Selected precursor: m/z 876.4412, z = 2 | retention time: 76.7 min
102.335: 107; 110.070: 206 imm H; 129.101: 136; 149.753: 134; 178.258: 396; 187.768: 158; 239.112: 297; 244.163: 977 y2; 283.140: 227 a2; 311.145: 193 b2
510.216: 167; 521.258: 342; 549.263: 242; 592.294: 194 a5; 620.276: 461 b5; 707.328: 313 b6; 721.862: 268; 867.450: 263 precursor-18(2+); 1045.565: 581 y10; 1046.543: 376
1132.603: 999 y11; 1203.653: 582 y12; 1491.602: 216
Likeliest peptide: YFTHASPTLFNAGTPK (confidence 90%)
PTMs: none
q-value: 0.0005
Neutral mass: 1750.868 Da
Order not shown by the fragments: Y1-F2, T3-H4, P7-T14, P15-K16

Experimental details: For digestion, trypsin was used. Spectra were acquired by HCD fragmentation.